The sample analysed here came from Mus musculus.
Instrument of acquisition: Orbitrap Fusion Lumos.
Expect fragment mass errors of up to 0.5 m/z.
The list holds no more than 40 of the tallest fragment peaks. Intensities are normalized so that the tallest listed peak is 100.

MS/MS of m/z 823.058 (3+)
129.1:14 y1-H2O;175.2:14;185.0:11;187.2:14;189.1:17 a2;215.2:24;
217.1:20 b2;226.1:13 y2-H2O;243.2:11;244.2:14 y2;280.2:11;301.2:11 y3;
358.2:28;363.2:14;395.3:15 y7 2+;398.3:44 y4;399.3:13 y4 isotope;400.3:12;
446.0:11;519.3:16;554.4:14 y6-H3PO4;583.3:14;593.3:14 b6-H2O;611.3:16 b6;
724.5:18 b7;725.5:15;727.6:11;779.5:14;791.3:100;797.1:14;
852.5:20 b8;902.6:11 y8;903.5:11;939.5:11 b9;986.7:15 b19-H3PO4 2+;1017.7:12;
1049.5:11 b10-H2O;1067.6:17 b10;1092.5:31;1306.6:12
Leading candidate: SESVAHLQSQPSLNSIHSS[Phospho]PGPK [70%] / SESVAHLQSQPSLNSIHS[Phospho]SPGPK [30%]
Protein match: Kalirin (Kalrn, A2CG49); Protein's organism: Mus musculus